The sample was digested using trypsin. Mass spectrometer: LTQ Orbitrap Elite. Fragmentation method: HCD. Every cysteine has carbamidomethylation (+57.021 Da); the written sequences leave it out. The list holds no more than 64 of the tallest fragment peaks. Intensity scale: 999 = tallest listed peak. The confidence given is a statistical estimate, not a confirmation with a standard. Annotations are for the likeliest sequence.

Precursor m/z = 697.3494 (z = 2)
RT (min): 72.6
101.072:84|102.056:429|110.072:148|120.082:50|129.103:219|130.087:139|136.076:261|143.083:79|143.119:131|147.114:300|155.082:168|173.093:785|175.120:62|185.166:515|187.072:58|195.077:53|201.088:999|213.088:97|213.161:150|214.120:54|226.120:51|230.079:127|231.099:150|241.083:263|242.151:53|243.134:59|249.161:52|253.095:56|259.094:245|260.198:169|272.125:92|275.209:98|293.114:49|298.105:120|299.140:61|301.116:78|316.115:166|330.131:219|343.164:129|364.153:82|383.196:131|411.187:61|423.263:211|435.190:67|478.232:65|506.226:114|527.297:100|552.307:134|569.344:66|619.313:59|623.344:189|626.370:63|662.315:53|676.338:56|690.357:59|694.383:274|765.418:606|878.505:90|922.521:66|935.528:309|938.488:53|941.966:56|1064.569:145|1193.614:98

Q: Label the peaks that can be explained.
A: 147.114 is y1 +K; 260.198 is y2 +I; 423.263 is y3 +Y; 552.307 is y4 +E; 623.344 is y5 +A; 694.383 is y6 +A; 765.418 is y7 +A; 878.505 is y8 +I; 935.528 is y9 +G; 1064.569 is y10 +E; 1193.614 is y11 +E; 201.088 is b2 +AE; 330.131 is b3 +E; 129.103 is y1-18; 130.087 is y1-17; 173.093 is a2; 143.083 is internal AA; 187.072 is internal EG; 214.120 is internal AAA; 231.099 is internal EE-28; 241.083 is internal EE-18; 242.151 is internal GIA; 259.094 is internal EE; 272.125 is internal AAE; 293.114 is internal EY; 298.105 is internal EEG-18; 316.115 is internal EEG; 343.164 is internal AAAE; 364.153 is internal AEY; 435.190 is internal AAEY; 102.056 is Imm-E; 136.076 is Imm-Y

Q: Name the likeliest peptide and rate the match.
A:
- AEEEGIAAAEYIK (99%)

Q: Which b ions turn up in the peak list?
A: b2 and b3.

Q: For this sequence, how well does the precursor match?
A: Theoretical m/z = 697.3459, thus error = +5.0 ppm.